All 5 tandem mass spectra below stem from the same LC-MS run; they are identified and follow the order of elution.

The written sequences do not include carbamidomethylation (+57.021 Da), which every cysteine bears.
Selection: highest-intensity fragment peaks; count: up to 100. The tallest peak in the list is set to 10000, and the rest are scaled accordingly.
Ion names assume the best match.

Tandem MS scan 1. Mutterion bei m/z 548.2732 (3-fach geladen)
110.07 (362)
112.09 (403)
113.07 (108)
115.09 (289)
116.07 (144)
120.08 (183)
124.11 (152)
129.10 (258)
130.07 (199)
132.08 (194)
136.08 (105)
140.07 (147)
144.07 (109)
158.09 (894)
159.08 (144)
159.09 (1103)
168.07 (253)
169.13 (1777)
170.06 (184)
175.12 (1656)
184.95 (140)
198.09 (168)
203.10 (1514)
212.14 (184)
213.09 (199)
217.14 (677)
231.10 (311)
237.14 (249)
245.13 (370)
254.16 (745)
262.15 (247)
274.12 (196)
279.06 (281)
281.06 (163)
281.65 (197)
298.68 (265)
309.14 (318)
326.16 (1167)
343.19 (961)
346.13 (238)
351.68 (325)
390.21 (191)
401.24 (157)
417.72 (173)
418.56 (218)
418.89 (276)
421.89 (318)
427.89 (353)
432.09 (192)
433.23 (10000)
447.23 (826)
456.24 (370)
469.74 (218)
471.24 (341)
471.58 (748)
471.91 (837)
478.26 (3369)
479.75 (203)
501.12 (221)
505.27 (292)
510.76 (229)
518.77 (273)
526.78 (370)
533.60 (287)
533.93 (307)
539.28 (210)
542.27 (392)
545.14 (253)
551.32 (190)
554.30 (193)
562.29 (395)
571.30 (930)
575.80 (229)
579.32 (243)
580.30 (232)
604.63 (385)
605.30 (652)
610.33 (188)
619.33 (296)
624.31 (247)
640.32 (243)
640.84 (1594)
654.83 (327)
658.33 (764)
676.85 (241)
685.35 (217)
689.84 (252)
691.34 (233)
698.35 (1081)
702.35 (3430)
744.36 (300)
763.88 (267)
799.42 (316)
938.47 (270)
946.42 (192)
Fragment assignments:
175.12  y1 +R
262.15  y2 +S
390.21  y3 +Q
447.23  y4 +G
605.30  y6 +GT
702.35  y7 +P
351.68  y7^2
478.26  y9^2 +PR
433.23  y11^3 +WR
471.58  y12^3 +D
231.10  b2 +TE
346.13  b3 +D
471.24  b7^2
691.34  b12^2
158.09  y1-NH3
245.13  y2-NH3
938.47  y9-NH3
469.74  y9-NH3^2
640.84  y11-NH3^2
698.35  y12-NH3^2
213.09  b2-H2O
510.76  b8-H2O^2
203.10  a2
542.27  precursor-H2O^3
112.09  immonium R-NH3
159.09  immonium W
471.91  y12^3 isotope
Candidate: TEDWRPRPGTGQSR, very high
Modifications: none
Theoretical neutral mass: 1641.7972 Da
Intensity explained: 60%
Protein: PDZ and LIM domain protein 7 (PDLIM7, Q9NR12)

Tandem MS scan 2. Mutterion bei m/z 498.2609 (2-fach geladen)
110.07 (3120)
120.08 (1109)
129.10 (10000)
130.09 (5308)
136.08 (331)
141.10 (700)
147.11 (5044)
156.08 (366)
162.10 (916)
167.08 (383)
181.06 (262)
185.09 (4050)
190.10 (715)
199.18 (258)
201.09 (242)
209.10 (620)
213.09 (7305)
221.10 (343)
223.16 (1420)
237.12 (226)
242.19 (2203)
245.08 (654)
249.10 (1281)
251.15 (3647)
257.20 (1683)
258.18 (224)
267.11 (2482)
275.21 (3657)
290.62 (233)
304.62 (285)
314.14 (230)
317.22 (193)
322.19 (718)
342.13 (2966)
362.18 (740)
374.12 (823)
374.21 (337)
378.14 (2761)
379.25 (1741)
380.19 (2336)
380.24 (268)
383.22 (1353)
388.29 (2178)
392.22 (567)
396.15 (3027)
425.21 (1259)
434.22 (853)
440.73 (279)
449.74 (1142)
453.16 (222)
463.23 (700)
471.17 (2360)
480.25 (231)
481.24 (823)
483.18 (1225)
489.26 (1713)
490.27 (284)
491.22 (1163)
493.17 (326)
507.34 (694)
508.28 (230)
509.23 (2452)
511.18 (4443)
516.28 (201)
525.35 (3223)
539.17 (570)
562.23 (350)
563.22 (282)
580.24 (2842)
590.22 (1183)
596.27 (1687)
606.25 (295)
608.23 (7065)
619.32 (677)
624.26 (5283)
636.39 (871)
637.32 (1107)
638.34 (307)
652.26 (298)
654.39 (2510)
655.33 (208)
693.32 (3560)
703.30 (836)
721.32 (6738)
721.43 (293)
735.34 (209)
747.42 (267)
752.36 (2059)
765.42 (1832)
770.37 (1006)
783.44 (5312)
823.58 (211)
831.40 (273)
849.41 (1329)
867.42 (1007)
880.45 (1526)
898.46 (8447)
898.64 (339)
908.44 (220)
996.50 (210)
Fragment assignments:
147.11  y1 +K
275.21  y2 +K
388.29  y3 +L
525.35  y4 +H
654.39  y5 +E
783.44  y6 +E
392.22  y6^2
898.46  y7 +D
449.74  y7^2
213.09  b2 +PD
342.13  b3 +E
471.17  b4 +E
608.23  b5 +H
304.62  b5^2
721.32  b6 +L
849.41  b7 +K
425.21  b7^2
129.10  y1-H2O
130.09  y1-NH3
257.20  y2-H2O
258.18  y2-NH3
507.34  y4-H2O
636.39  y5-H2O
765.42  y6-H2O
383.22  y6-H2O^2
880.45  y7-H2O
440.73  y7-H2O^2
453.16  b4-H2O
590.22  b5-H2O
703.30  b6-H2O
831.40  b7-H2O
185.09  a2
314.14  a3
580.24  a5
693.32  a6
489.26  precursor-H2O^2
223.16  int(HL-CO)
242.19  int(LK)
245.08  int(DE)
249.10  int(EH-H2O)
251.15  int(HL)
267.11  int(EH)
362.18  int(EHL-H2O)
374.12  int(DEE)
378.14  int(EEH-H2O)
379.25  int(HLK)
380.19  int(EHL)
396.15  int(EEH)
509.23  int(EEHL)
511.18  int(DEEH)
110.07  immonium H
Candidate: PDEEHLKK, very high
Modifications: none
Theoretical neutral mass: 994.5084 Da
Intensity explained: 81%
Protein: PDZ and LIM domain protein 7 (PDLIM7, Q9NR12)

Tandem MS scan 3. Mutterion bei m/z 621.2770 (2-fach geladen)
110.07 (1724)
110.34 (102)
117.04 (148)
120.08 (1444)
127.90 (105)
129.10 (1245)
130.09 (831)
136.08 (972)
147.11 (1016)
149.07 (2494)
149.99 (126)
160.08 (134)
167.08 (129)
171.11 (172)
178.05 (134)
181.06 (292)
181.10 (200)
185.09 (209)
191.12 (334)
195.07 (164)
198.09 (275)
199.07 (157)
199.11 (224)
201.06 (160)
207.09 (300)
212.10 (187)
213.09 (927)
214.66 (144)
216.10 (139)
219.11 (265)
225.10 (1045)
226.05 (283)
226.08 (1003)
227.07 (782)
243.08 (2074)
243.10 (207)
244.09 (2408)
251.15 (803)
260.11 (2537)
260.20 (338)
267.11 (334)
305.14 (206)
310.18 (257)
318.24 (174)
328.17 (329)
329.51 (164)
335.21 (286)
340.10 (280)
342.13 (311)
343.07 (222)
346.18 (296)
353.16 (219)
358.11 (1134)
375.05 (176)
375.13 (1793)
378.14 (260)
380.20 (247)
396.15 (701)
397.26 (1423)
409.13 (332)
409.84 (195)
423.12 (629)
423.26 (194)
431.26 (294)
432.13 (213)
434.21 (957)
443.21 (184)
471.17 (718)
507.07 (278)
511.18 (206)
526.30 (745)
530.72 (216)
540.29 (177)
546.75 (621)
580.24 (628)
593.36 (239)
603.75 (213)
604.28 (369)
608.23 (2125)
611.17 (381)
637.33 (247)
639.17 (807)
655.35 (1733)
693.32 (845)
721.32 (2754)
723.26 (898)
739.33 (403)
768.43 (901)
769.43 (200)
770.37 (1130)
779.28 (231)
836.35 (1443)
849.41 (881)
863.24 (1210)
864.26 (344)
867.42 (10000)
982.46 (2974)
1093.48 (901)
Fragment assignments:
147.11  y1 +K
260.20  y2 +L
397.26  y3 +H
526.30  y4 +E
655.35  y5 +E
770.37  y6 +D
867.42  y7 +P
434.21  y7^2
982.46  y8 +D
260.11  b2 +MQ
375.13  b3 +D
129.10  y1-H2O
130.09  y1-NH3
637.33  y5-H2O
849.41  y7-H2O
1093.48  y9-NH3
546.75  y9-H2O^2
243.08  b2-NH3
358.11  b3-NH3
185.09  int(DP-CO)
213.09  int(DP)
216.10  int(QD-CO)
244.09  int(QD)
251.15  int(HL)
267.11  int(EH)
342.13  int(PDE)
378.14  int(EEH-H2O)
380.20  int(EHL)
396.15  int(EEH)
471.17  int(PDEE)
511.18  int(DEEH)
608.23  int(PDEEH)
721.32  int(PDEEHL)
110.07  immonium H
Candidate: MQDPDEEHLK, very high
Modifications: none
Theoretical neutral mass: 1240.5394 Da
Intensity explained: 64%
Protein: PDZ and LIM domain protein 7 (PDLIM7, Q9NR12)

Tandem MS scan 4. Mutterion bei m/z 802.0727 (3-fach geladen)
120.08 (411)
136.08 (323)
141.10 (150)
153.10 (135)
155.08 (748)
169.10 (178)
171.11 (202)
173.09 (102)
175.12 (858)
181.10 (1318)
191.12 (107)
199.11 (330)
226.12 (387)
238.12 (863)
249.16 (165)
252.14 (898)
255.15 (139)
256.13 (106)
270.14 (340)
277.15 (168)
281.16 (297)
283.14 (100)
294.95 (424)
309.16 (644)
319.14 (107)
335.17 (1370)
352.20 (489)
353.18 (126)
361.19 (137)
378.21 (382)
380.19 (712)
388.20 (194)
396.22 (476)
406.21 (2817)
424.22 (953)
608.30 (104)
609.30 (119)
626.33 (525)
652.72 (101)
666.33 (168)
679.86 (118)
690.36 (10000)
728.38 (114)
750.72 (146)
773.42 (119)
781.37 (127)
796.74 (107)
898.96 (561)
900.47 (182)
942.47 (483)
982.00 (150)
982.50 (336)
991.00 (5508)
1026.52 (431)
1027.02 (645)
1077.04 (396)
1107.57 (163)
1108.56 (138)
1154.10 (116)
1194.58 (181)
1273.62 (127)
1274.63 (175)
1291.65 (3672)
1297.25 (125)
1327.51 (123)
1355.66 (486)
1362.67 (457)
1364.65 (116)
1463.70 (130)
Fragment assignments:
175.12  y1 +R
690.36  y6
1355.66  y12
898.96  y16^2
942.47  y17^2 +S
991.00  y18^2 +P
1026.52  y19^2 +A
1077.04  y20^2 +T
750.72  y21^3 +P
1154.10  y22^2 +G
155.08  b2 +PG
252.14  b3 +P
353.18  b4 +T
424.22  b5 +A
608.30  b7 +PS
982.00  y18-H2O^2
982.50  y18-NH3^2
335.17  b4-H2O
406.21  b5-H2O
396.22  a5
141.10  int(AP-CO)
169.10  int(AP)
171.11  int(AV)
173.09  int(TA)
181.10  int(PT-H2O)
199.11  int(PT)
238.12  int(GPT-H2O)
256.13  int(GPT)
270.14  int(PTA)
626.33  int(PSPTSR)
666.33  int(PPWAVD)
120.08  immonium F
1027.02  y19^2 isotope
Candidate: PGPTAPSPTSRPPWAVDPAFAER, high
Modifications: none
Theoretical neutral mass: 2403.1971 Da
Intensity explained: 74%
Protein: PDZ and LIM domain protein 7 (PDLIM7, Q9NR12)

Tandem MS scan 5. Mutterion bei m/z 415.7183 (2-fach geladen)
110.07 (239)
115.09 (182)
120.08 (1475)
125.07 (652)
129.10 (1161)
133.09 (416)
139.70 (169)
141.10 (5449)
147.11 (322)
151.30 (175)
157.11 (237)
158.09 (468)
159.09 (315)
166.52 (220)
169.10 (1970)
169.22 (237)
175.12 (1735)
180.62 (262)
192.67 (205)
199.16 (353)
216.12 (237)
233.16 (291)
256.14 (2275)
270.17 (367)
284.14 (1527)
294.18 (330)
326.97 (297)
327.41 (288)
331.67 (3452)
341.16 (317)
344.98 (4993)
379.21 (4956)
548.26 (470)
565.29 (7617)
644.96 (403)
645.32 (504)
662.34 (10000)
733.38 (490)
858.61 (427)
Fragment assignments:
175.12  y1 +R
379.21  y3 +GF
565.29  y4 +W
662.34  y5 +P
331.67  y5^2
733.38  y6 +A
169.10  b2 +PA
157.11  y1-H2O
158.09  y1-NH3
548.26  y4-NH3
645.32  y5-NH3
141.10  a2
256.14  int(PW-CO)
284.14  int(PW)
341.16  int(PWG)
120.08  immonium F
159.09  immonium W
Candidate: PAPWGFR, very high
Modifications: none
Theoretical neutral mass: 829.4235 Da
Intensity explained: 78%

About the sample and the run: Origin (species): Homo sapiens. Fragment ions were generated by HCD.